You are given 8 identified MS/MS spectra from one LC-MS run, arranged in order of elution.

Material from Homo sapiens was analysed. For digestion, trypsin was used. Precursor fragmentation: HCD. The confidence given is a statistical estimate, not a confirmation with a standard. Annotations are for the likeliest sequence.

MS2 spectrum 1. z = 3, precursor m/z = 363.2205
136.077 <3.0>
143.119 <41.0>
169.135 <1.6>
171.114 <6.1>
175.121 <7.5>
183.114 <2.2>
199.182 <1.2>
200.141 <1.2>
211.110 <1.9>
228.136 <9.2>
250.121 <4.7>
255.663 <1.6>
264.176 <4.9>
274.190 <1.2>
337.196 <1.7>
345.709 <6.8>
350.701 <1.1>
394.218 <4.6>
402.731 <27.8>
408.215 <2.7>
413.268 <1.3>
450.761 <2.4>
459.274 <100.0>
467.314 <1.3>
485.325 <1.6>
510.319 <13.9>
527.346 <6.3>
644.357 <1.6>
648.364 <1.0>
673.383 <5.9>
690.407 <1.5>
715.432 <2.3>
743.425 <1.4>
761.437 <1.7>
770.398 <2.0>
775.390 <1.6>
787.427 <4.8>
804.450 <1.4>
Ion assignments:
136.077	Imm-Y
143.119	a2
171.114	b2
175.121	y1
200.141	int LN-CO
228.136	int LN
255.663	y4-NH3++
264.176	y4++
274.190	y2
337.196	y5-NH3++
345.709	y5++
394.218	y6-NH3++
402.731	y6++
413.268	y3-NH3
450.761	y7-NH3++
459.274	y7++
510.319	y4-NH3
527.346	y4
673.383	y5-NH3
690.407	y5
787.427	y6-NH3
804.450	y6
Potential peptides:
* GLLNYPRVR, 99%

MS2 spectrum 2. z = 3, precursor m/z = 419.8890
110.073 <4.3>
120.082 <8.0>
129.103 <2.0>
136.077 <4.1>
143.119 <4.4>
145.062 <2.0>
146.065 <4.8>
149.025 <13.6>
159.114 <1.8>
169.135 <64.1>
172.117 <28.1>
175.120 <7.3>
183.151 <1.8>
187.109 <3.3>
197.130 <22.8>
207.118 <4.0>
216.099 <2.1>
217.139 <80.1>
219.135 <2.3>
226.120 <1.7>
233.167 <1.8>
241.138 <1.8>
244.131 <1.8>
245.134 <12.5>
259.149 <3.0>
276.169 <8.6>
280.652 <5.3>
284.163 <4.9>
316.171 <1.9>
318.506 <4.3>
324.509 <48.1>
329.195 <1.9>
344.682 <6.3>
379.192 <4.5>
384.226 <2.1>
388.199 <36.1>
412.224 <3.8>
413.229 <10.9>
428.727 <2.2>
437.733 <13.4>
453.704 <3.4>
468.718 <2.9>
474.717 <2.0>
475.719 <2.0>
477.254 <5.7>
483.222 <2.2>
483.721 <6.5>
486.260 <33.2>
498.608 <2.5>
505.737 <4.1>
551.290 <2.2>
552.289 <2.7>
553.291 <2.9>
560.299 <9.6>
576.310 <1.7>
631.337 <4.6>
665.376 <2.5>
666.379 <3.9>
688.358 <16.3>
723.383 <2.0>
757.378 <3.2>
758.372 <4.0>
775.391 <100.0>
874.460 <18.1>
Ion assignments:
110.073	Imm-H
120.082	Imm-F
145.062	int SG
146.065	a1
159.114	int VS-CO
169.135	int PV-CO
175.120	y1
187.109	int VS
197.130	int PV
207.118	y3++
216.099	int SGA
226.120	int VSG-H2O
244.131	int VSG
259.149	a2
276.169	y2
280.652	y4++
284.163	int PVS
316.171	y5++
324.509	y9+++
344.682	y6++
379.192	y7-H2O++
388.199	y7++
412.224	int PVSGA
413.229	y3
428.727	y8-H2O++
437.733	y8++
477.254	y9-H2O++
486.260	y9++
552.289	b5-H2O
560.299	y4
631.337	y5
688.358	y6
757.378	y7-H2O
775.391	y7
874.460	y8
Potential peptides:
* (ac)-MLPVSGAFHTR, 99%

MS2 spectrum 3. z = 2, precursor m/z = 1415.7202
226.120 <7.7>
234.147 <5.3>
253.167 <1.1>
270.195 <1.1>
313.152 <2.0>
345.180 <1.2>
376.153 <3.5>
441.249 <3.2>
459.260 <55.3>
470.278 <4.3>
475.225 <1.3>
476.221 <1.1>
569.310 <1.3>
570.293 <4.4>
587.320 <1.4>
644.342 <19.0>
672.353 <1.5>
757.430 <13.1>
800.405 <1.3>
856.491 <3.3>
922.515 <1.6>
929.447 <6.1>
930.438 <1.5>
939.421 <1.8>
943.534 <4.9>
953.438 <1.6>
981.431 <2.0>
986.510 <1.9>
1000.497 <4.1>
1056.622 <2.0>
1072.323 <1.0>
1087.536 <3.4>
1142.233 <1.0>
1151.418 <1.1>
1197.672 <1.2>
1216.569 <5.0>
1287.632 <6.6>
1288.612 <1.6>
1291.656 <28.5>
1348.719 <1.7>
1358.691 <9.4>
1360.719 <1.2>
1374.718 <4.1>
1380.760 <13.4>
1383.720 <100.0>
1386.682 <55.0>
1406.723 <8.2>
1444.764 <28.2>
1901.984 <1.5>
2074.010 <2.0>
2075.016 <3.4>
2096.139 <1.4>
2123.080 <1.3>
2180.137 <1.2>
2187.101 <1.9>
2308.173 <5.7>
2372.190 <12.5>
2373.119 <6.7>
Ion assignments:
226.120	int QP
234.147	y2
253.167	b2-NH3
270.195	b2
313.152	int PQS
345.180	y3-NH3
441.249	y4-H2O
459.260	y4
470.278	b4
569.310	y5-H2O
570.293	y5-NH3
587.320	y5
644.342	y6
672.353	b6
757.430	y7
800.405	b7
856.491	y8
929.447	b8
943.534	y9
1000.497	b9
1056.622	y10
1087.536	b10
1216.569	b11
1287.632	b12
1358.691	a13
1380.760	y14-CH4SO
1383.720	p-CH4SO++
1386.682	b13
1406.723	p-H2O++
1444.764	y14
1901.984	y19
2074.010	b20
2075.016	b20 iso1
2187.101	b21
2308.173	b23-CH4SO
2372.190	b23
Potential peptides:
* IRAEAMQEASEAVPSGM(ox)LSVLGQPQSK, 99%

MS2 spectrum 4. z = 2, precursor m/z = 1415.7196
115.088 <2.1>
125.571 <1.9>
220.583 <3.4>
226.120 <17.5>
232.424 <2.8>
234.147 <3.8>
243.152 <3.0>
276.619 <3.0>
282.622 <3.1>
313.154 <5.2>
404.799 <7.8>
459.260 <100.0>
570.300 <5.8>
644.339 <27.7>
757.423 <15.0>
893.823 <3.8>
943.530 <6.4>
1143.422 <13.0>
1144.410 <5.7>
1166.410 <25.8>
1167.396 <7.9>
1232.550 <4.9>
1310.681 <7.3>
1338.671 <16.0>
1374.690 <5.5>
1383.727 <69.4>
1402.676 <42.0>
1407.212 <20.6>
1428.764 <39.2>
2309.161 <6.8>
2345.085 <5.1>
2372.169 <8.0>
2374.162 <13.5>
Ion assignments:
226.120	int QP
234.147	y2
313.154	int PQS
459.260	y4
570.300	y5-NH3
644.339	y6
757.423	y7
943.530	y9
1232.550	b11
1338.671	b13-CH4SO
1383.727	p-CH4SO++
1402.676	b13
1407.212	p-NH3++
1428.764	y14
2372.169	b23
Potential peptides:
* IRAEAM(ox)QEASEAVPSGMLSVLGQPQSK, 90%

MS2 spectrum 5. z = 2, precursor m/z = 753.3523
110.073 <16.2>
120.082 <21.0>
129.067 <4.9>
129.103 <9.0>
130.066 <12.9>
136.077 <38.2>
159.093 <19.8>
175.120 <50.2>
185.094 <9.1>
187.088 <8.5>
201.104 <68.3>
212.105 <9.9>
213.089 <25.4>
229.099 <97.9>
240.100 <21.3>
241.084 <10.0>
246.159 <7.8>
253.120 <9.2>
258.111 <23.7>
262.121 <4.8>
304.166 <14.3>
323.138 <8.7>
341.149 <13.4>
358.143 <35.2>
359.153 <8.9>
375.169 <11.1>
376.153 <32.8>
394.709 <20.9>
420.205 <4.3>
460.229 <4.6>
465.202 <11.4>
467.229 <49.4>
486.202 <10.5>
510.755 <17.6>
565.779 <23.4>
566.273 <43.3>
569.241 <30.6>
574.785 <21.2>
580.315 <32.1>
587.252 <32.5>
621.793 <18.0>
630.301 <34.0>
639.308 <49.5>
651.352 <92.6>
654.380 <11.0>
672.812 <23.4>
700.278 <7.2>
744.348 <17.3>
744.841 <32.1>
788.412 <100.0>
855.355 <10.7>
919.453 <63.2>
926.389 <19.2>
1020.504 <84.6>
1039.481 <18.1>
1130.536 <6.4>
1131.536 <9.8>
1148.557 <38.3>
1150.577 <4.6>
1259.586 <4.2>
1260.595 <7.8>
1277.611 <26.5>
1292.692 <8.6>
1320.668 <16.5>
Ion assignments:
110.073	Imm-H
136.077	Imm-Y
159.093	Imm-W
175.120	y1
201.104	a1
229.099	b1
240.100	int EQ-H2O
258.111	int EQ
304.166	y2
358.143	b2
394.709	y6++
460.229	y7++
467.229	y3
486.202	b3
510.755	y8++
565.779	y9-H2O++
566.273	y9-NH3++
569.241	b4-H2O
574.785	y9++
580.315	y4
587.252	b4
630.301	y10-H2O++
639.308	y10++
651.352	y5
700.278	b5-H2O
744.348	p-H2O++
744.841	p-NH3++
788.412	y6
855.355	b6
919.453	y7
926.389	b7
1020.504	y8
1039.481	b8
1131.536	y9-NH3
1148.557	y9
1259.586	y10-H2O
1277.611	y10
Potential peptides:
* (ac)-WEQTMHAIYER, 99%

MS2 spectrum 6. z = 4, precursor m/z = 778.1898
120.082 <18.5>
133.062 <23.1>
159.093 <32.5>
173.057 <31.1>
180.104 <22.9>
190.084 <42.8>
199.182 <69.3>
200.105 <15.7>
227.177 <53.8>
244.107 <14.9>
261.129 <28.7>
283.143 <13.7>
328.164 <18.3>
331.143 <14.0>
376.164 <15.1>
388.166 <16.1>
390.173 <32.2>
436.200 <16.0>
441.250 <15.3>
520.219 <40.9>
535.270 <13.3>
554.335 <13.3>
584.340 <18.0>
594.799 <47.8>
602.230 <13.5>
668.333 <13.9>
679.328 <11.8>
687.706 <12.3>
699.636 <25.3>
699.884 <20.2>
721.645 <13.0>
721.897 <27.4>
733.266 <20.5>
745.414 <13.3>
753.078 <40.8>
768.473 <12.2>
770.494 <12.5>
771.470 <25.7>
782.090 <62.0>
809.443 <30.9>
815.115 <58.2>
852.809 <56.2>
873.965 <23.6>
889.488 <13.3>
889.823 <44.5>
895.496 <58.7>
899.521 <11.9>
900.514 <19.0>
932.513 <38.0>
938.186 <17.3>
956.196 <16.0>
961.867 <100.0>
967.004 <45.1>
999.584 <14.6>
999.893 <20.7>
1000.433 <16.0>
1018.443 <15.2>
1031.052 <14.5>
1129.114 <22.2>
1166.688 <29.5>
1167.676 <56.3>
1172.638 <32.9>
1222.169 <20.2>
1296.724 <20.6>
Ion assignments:
159.093	Imm-W
199.182	a2
200.105	int AQ
227.177	b2
328.164	int AQQ
441.250	int LAQQ
554.335	b5
687.706	b18+++
721.645	y24++++
721.897	y24++++ iso1
745.414	y12++
753.078	y18+++
782.090	y19+++
809.443	y13++
815.115	y20+++
852.809	y21+++
873.965	y14++
895.496	y22+++
938.186	y23+++
961.867	y24+++
967.004	y15++
1031.052	b18++
1129.114	y18++
1172.638	y19++
1222.169	y20++
Potential peptides:
* LLAQQLVSPVKWEQTMHAIYERKKGR, 90%

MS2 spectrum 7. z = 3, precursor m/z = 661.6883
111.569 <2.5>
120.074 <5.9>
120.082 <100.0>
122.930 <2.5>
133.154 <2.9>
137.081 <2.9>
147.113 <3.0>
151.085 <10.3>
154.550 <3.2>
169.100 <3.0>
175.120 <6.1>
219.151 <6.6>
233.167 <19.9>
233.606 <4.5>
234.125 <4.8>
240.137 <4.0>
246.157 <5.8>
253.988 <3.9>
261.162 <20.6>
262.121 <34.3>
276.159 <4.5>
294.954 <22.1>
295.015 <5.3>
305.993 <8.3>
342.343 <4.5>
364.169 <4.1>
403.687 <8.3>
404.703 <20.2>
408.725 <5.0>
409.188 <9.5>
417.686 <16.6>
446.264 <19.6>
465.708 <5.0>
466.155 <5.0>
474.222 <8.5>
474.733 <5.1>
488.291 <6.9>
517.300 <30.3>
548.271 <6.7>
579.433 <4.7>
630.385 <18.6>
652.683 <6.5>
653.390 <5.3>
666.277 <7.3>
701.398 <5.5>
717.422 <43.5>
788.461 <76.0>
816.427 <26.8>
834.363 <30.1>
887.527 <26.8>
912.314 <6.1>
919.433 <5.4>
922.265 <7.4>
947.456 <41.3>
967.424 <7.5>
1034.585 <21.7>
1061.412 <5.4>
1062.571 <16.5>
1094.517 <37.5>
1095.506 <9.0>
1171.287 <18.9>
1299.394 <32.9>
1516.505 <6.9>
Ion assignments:
120.082	Imm-F
147.113	y1
276.159	y2
446.264	y4
517.300	y5
630.385	y6
717.422	y7
788.461	y8
887.527	y9
1034.585	y10
Potential peptides:
* (ac)-TVHC(cam)QPAIFVASLAAVEK, 99%

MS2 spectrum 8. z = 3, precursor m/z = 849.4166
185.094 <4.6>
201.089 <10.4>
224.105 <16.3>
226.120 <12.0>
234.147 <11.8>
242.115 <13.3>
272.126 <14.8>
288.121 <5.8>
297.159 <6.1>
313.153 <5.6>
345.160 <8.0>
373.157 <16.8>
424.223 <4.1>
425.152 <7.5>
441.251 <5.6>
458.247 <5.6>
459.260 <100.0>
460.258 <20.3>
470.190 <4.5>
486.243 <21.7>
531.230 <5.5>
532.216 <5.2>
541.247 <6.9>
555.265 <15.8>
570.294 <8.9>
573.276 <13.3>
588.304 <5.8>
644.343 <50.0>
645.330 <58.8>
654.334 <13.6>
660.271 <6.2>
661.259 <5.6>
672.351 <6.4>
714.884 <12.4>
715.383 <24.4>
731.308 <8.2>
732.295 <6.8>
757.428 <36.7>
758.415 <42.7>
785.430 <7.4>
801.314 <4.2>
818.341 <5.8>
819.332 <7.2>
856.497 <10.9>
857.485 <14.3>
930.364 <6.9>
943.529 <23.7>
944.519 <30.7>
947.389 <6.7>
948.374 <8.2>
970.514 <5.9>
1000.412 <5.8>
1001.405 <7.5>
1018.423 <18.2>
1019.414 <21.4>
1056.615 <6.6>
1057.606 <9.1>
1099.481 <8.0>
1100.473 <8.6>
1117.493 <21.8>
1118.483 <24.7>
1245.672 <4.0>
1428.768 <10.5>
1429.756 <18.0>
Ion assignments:
185.094	int PS
201.089	b2
224.105	int PSG-H2O
226.120	int PQ
234.147	y2
242.115	int PSG
272.126	b3
288.121	int EAS
313.153	int PQS
373.157	int PSGM
441.251	y4-H2O
459.260	y4
486.243	int PSGML
531.230	b5
570.294	y5-H2O
573.276	int PSGMLS
588.304	y5
645.330	y6
660.271	b6
715.383	y14++
731.308	b7
758.415	y7
801.314	b8-NH3
818.341	b8
857.485	y8
930.364	b9-NH3
944.519	y9
947.389	b9
1000.412	b10-H2O
1001.405	b10-NH3
1018.423	b10
1057.606	y10
1099.481	b11-H2O
1100.473	b11-NH3
1117.493	b11
1245.672	y12
1429.756	y14
Potential peptides:
* AEAMQEASEAVPSGMLSVLGQ(deam)PQSK, 98%